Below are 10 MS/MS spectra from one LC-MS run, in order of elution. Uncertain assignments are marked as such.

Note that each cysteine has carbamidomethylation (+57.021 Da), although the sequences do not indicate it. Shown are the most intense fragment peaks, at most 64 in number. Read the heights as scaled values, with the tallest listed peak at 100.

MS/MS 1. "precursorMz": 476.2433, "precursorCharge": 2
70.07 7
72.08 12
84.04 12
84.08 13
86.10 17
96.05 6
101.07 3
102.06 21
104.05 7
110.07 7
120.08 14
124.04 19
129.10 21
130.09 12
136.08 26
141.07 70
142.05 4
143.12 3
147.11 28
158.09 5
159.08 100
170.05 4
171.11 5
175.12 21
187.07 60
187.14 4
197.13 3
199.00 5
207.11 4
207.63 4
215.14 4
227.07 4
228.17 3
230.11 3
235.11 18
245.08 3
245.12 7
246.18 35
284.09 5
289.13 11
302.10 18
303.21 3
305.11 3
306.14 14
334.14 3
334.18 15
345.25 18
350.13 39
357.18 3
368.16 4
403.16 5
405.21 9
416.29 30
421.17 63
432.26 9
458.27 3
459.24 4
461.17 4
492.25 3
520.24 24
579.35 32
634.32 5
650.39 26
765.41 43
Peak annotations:
| m/z | ion |
|---|---|
| 147.11 | y1+ |
| 246.18 | y2+ |
| 345.25 | y3+ |
| 416.29 | y4+ |
| 579.35 | y5+ |
| 650.39 | y6+ |
| 765.41 | y7+ |
| 187.07 | b2+ |
| 302.10 | b3+ |
| 129.10 | y1-H2O+ |
| 130.09 | y1-NH3+ |
| 228.17 | y2-H2O+ |
| 284.09 | b3-H2O+ |
| 159.08 | a2+ |
| 143.12 | AV-CO internal |
| 171.11 | AV internal |
| 207.11 | AY-CO internal |
| 227.07 | EN[Deamidated]-H2O internal |
| 235.11 | AY internal |
| 245.08 | EN[Deamidated] internal |
| 306.14 | AYA internal |
| 334.18 | YAV internal |
| 350.13 | N[Deamidated]AY internal |
| 405.21 | AYAV internal |
| 421.17 | N[Deamidated]AYA internal |
| 72.08 | Imm-V |
| 84.04 | Imm-E-H2O |
| 84.08 | Imm-K-NH3 |
| 102.06 | Imm-E |
| 136.08 | Imm-Y |
Proposed sequence: GEN[Deamidated]AYAVVK
Match probability: 99%
Observed mass: 950.472 Da

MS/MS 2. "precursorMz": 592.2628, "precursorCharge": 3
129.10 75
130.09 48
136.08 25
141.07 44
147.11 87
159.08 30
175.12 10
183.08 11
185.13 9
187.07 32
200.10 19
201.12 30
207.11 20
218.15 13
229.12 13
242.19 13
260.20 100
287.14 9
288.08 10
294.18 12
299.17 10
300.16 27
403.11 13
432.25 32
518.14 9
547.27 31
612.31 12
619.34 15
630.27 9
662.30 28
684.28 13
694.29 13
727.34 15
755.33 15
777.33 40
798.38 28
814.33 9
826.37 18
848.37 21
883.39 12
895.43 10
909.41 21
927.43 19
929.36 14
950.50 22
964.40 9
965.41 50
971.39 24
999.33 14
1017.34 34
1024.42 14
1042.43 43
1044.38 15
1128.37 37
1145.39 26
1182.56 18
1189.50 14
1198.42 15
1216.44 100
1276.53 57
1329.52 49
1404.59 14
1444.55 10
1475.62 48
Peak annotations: nothing assigned
Proposed sequence: unknown
Observed mass: 1773.767 Da

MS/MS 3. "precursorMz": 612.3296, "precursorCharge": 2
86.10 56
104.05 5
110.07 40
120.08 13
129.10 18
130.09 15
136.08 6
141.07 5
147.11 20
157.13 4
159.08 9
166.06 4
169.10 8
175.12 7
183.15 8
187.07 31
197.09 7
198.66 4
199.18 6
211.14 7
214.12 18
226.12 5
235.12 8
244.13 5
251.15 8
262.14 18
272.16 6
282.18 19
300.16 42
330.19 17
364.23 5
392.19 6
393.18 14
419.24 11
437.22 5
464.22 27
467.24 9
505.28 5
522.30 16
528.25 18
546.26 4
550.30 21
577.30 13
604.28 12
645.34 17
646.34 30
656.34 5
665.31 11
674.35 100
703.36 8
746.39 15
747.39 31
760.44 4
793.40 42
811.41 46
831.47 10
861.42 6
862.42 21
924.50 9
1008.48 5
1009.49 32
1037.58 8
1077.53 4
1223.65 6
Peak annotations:
| m/z | ion |
|---|---|
| 147.11 | y1+ |
| 262.14 | y2+ |
| 393.18 | y3+ |
| 464.22 | y4+ |
| 577.30 | y5+ |
| 674.35 | y6+ |
| 811.41 | y7+ |
| 924.50 | y8+ |
| 1037.58 | y9+ |
| 187.07 | b2+ |
| 300.16 | b3+ |
| 550.30 | b5+ |
| 760.44 | b7+ |
| 831.47 | b8+ |
| 1077.53 | b10+ |
| 129.10 | y1-H2O+ |
| 130.09 | y1-NH3+ |
| 244.13 | y2-H2O+ |
| 656.34 | y6-H2O+ |
| 793.40 | y7-H2O+ |
| 159.08 | a2+ |
| 272.16 | a3+ |
| 522.30 | a5+ |
| 1223.65 | precursor+ |
| 183.15 | PI-CO internal |
| 211.14 | PI internal |
| 235.12 | HP internal |
| 251.15 | IH internal |
| 282.18 | PIA internal |
| 364.23 | LIH internal |
| 419.24 | HPIA internal |
| 528.25 | PIAMD internal |
| 86.10 | Imm-L/I |
| 104.05 | Imm-M |
| 110.07 | Imm-H |
Proposed sequence: GELIHPIAMDK
Match probability: 99%
Observed mass: 1222.645 Da; Peptide ends: one end was not made by the enzyme

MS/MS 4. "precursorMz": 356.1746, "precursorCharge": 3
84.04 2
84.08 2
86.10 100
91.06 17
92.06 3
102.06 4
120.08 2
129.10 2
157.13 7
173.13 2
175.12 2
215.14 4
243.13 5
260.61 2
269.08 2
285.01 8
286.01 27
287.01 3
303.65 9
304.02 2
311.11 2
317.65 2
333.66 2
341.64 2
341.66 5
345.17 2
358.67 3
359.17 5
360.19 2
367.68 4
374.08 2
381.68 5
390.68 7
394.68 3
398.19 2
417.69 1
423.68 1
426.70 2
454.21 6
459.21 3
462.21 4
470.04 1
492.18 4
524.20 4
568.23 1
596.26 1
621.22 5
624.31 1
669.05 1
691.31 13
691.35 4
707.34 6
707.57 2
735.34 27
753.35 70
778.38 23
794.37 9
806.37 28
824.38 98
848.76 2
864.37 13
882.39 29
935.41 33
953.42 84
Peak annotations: nothing assigned
Proposed sequence: no confident match
Observed mass: 1065.502 Da

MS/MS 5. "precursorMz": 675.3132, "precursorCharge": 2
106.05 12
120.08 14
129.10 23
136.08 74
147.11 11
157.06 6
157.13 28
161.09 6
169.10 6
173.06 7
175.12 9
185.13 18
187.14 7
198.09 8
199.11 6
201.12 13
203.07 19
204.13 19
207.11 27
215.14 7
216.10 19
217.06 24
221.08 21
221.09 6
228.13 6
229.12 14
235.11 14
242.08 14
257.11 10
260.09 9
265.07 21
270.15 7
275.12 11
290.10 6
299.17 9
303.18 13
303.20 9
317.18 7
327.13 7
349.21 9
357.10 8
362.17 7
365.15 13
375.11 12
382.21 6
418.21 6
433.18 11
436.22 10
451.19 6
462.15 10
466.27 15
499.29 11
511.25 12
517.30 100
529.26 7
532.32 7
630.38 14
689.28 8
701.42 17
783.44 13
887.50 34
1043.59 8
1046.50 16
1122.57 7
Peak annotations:
| m/z | ion |
|---|---|
| 106.05 | y1+ |
| 221.08 | y2+ |
| 185.13 | b2+ |
| 299.17 | b3+ |
| 529.26 | b5+ |
| 203.07 | y2-H2O+ |
| 290.10 | y3-H2O+ |
| 462.15 | y5-H2O+ |
| 382.21 | b4-H2O+ |
| 511.25 | b5-H2O+ |
| 157.13 | a2+ |
Proposed sequence: AINTELDLDGSDS
Match probability: 80%
Other candidates: none of these [20%]
Observed mass: 1348.612 Da

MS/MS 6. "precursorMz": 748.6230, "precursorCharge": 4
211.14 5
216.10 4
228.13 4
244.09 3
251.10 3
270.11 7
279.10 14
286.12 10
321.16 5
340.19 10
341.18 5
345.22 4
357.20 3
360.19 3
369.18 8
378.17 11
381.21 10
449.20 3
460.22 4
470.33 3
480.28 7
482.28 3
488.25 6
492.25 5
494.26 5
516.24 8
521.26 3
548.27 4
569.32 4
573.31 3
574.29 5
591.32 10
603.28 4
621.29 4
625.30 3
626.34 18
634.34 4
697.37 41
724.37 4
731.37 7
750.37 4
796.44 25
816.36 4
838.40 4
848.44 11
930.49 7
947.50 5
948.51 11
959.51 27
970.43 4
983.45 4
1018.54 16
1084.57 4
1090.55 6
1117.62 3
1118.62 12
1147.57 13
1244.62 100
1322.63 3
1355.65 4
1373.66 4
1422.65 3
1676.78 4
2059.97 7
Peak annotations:
| m/z | ion |
|---|---|
| 345.22 | y3+ |
| 482.28 | y4+ |
| 569.32 | y5+ |
| 626.34 | y6+ |
| 697.37 | y7+ |
| 796.44 | y8+ |
| 959.51 | y9+ |
| 1090.55 | y10+ |
| 1147.57 | y11+ |
| 574.29 | y11++ |
| 1244.62 | y12+ |
| 1373.66 | y13+ |
| 838.40 | y16++ |
| 2059.97 | y20+ |
| 492.25 | b4+ |
| 591.32 | b5+ |
| 930.49 | b8+ |
| 1084.57 | b10+ |
| 340.19 | y7-H2O++ |
| 1355.65 | y13-H2O+ |
| 360.19 | b3-H2O+ |
| 573.31 | b5-H2O+ |
| 211.14 | PL internal |
| 216.10 | AGS internal |
| 228.13 | IN internal |
| 244.09 | NE internal |
| 286.12 | PGM internal |
| 494.26 | PLEPG internal |
| 625.30 | PLEPGM internal |
Proposed sequence: YTINVPLEPGMVTSNEPGMYVAGSHGIR at M+2
Match probability: 99%
Observed mass: 2990.463 Da (M+2 peak)

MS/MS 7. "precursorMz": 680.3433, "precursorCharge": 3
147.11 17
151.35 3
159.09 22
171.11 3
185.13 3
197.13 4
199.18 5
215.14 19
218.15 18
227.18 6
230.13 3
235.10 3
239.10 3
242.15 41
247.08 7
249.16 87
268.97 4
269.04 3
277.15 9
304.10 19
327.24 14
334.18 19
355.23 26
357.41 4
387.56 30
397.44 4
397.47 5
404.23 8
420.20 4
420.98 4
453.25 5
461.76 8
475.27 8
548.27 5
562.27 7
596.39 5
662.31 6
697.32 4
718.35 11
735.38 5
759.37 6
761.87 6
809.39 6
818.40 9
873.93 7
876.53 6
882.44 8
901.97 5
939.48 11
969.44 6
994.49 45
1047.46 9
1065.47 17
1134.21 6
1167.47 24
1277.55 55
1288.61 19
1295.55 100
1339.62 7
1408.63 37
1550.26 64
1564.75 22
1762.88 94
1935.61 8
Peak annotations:
| m/z | ion |
|---|---|
| 147.11 | y1+ |
| 218.15 | y2+ |
| 404.23 | y3+ |
| 475.27 | y4+ |
| 1295.55 | y11+ |
| 1408.63 | y12+ |
| 1762.88 | y16+ |
| 277.15 | b2+ |
| 334.18 | b3+ |
| 994.49 | b9+ |
| 1564.75 | b14+ |
| 1277.55 | y11-H2O+ |
| 809.39 | y14-NH3++ |
| 249.16 | a2+ |
| 171.11 | LG internal |
| 185.13 | AL internal |
| 199.18 | LI-CO internal |
| 227.18 | LI internal |
| 242.15 | LQ internal |
| 355.23 | LGAL internal |
| 159.09 | Imm-W |
Proposed sequence: YLGALILPDEAELQAWAK + a calcium ion in place of two protons (+37.947 Da) (site open)
Match probability: 90%
Observed mass: 2038.008 Da

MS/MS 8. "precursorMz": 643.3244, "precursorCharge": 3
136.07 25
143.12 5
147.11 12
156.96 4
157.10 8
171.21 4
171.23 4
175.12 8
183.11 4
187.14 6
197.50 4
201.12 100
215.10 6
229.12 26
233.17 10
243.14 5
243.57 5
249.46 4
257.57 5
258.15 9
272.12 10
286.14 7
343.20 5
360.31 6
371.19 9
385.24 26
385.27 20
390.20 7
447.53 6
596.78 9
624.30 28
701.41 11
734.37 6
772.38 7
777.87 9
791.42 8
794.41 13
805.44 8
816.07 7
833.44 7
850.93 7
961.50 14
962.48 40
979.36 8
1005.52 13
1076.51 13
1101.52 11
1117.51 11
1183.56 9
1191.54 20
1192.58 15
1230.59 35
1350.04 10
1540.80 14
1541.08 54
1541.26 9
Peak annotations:
| m/z | ion |
|---|---|
| 147.11 | y1+ |
| 390.20 | y3+ |
| 624.30 | y5+ |
| 794.41 | y7+ |
| 1117.51 | y10+ |
| 1230.59 | y11+ |
| 772.38 | y14++ |
| 229.12 | b2+ |
| 286.14 | b3+ |
| 962.48 | b9+ |
| 201.12 | a2+ |
| 258.15 | a3+ |
| 157.10 | GV internal |
| 215.10 | VD internal |
| 272.12 | GVD internal |
| 343.20 | ATGI internal |
| 371.19 | GVDV internal |
| 136.07 | Imm-Y |
Proposed sequence: DLGVDVVIEATGIYANEK plus a sodium ion in place of a proton (+21.982 Da), site not determined
Match probability: 90%
Observed mass: 1926.951 Da

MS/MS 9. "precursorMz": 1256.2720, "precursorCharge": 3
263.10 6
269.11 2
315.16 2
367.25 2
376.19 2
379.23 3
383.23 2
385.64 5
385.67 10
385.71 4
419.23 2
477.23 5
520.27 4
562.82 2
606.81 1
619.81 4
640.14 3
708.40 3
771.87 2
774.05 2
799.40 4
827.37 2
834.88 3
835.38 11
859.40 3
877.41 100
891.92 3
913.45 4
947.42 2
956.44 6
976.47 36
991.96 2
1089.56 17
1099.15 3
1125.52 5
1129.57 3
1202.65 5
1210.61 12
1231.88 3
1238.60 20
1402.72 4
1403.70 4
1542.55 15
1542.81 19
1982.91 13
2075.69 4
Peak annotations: nothing assigned
Proposed sequence: no peptide assigned
Observed mass: 3765.794 Da

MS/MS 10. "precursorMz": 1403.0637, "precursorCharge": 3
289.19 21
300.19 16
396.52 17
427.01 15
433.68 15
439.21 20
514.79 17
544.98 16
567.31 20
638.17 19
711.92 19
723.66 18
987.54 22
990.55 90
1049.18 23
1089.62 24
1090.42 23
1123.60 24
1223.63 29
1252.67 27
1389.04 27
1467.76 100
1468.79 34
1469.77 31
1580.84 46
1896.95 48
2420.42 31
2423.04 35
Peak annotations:
| m/z | ion |
|---|---|
| 289.19 | y3+ |
| 990.55 | y10+ |
| 1089.62 | y11+ |
| 1252.67 | y12+ |
| 1467.76 | y14+ |
| 1580.84 | y15+ |
| 300.19 | b3+ |
| 1223.63 | b11+ |
| 1896.95 | b17+ |
Proposed sequence: LVSLVTHEENTKIDDMALSIVSETISQYVGTELTSLAAK at M+1
Match probability: 60%
Other candidates: none of these [40%]
Observed mass: 4206.169 Da (M+1 peak)

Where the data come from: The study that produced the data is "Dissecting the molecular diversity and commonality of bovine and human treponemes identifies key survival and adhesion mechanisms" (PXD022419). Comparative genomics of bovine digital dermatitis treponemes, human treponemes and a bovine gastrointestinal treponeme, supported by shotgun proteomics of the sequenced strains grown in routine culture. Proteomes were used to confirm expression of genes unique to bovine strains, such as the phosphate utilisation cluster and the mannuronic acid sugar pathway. Sample details: organism: Treponema phagedenis; material: cell pellet. Digested with trypsin. The mass spectrometer was Q Exactive.